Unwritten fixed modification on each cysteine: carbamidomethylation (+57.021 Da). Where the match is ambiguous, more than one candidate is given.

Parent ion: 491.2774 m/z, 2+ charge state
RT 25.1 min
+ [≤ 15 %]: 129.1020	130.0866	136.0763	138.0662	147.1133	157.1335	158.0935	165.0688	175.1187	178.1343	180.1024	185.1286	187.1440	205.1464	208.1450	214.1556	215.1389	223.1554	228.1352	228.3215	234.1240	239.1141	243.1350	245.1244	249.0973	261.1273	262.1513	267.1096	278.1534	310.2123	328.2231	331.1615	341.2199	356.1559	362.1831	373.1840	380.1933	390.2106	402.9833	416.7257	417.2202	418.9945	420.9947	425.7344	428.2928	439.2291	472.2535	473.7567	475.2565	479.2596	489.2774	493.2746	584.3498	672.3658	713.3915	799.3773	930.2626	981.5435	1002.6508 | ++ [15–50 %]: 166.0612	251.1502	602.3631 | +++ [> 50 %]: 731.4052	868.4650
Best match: LHELVQSR 99%
Modified residues: none; Calculated mass: 980.5403 Da; Error: -0.1 ppm; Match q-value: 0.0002; From protein: Chaperone protein DnaK (dnaK, A0AAX2J2T9); Location: 529-536; Species: Kingella kingae; Measured neutral mass: 980.540 Da
Interpreted peaks: 158.09 y1-17, 175.12 y1, 215.14 EL-28 internal, 223.16 a2, 228.14 VQ internal, 239.11 HE-28 internal, 243.14 EL internal, 245.12 y2-17, 249.10 HE-18 internal, 251.15 b2, 262.15 y2, 267.11 HE internal, 341.22 LVQ internal, 362.18 b3-18, 373.18 y3-17, 380.19 b3, 390.21 y3, 425.73 y7-18^2, 472.25 y4-17, 479.26 HELV internal, 489.28 y4, 493.27 b4, 584.35 y5-18, 602.36 y5, 713.39 y6-18, 731.41 y6, 868.47 y7, 981.54 prec

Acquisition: This sample is of Kingella kingae PYKK081 origin. Sample details: strain: KK03; genotype: wild type; material: purified type IV pili; medium: chocolate agar. Enzyme: trypsin. Instrument used: Orbitrap Exploris 480.